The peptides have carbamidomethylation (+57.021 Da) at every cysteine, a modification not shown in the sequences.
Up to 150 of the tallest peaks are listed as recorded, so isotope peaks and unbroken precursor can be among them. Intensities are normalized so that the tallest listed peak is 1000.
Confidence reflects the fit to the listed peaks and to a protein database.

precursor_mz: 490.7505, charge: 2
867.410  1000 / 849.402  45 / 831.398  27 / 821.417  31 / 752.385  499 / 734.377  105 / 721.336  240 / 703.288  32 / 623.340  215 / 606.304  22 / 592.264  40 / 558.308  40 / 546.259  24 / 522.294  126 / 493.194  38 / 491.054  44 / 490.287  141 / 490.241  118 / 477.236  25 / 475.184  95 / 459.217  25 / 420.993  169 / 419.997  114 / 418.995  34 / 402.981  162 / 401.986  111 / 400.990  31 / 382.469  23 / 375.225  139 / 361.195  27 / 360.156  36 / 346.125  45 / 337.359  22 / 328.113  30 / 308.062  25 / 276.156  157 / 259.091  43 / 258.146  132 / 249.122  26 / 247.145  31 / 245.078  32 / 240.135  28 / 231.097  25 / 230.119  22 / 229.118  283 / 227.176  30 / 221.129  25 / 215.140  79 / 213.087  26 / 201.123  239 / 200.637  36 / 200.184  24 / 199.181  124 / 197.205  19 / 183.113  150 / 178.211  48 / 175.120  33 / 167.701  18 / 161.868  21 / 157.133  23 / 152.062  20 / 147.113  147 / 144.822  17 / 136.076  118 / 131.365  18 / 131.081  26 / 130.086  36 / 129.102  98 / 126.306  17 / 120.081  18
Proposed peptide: LDETFVEK (99%)
Monoisotopic mass: 979.4862 Da | Error: +0.2 ppm | Order not fixed by the main ion series: none
Assignments:
m/z 120.081: immonium F
m/z 129.102: y1-H2O
m/z 130.086: y1-NH3
m/z 147.113: y1
m/z 201.123: a2
m/z 213.087: internal ET-H2O
m/z 221.129: internal TF-CO
m/z 229.118: b2
m/z 230.119: b2 isotope
m/z 231.097: internal ET
m/z 245.078: internal DE
m/z 247.145: internal FV
m/z 249.122: internal TF
m/z 258.146: y2-H2O
m/z 276.156: y2
m/z 328.113: internal DET-H2O
m/z 346.125: internal DET
m/z 375.225: y3
m/z 477.236: internal ETFV
m/z 493.194: internal DETF
m/z 522.294: y4
m/z 623.340: y5
m/z 734.377: y6-H2O
m/z 752.385: y6
m/z 849.402: y7-H2O
m/z 867.410: y7

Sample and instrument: Species in the dataset: Spodoptera frugiperda and Trichoplusia ni. Enzyme: trypsin. Charge deconvolution was applied to those fragments whose charge was readable.